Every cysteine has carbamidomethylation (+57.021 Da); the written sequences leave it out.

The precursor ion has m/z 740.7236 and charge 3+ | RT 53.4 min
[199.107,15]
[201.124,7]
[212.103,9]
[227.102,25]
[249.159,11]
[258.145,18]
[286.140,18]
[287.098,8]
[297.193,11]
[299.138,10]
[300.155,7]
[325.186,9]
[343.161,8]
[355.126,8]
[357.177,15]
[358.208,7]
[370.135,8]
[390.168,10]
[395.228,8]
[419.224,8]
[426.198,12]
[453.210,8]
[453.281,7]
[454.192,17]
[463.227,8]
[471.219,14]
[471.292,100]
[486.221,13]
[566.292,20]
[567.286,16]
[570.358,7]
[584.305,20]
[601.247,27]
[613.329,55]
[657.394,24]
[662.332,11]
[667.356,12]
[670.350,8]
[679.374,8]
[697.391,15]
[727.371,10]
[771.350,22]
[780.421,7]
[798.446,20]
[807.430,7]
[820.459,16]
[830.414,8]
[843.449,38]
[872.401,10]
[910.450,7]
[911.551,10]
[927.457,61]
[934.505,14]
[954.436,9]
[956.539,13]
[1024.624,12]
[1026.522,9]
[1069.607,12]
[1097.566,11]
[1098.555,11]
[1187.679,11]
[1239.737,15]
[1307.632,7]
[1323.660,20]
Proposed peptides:
1) QADGVIIVTPEYNYSVPGGLK (0.99)
Elemental formula: C101H158N24O32
Calculated mass: 2219.1474 Da
Error: +0.7 ppm
Cleavages seen: 10 of 20
Observed mass: 2219.149 Da
Peak assignments: {"y5": 471.292, "y6": 570.358, "y7": 657.394, "y8": 820.459, "y9": 934.505, "y10": 1097.566, "y12": 1323.660, "y12++": 662.332, "b5": 471.219, "b6": 584.305, "b7": 697.391, "b4-NH3": 355.126, "b5-H2O": 453.210, "b5-NH3": 454.192, "b6-H2O": 566.292, "b6-NH3": 567.286, "b7-H2O": 679.374, "internal PGG": 212.103, "internal PGGL": 325.186, "internal ADGV": 343.161, "internal PEY": 390.168}

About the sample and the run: Digestion enzyme: trypsin. Instrument: Q Exactive HF, HCD.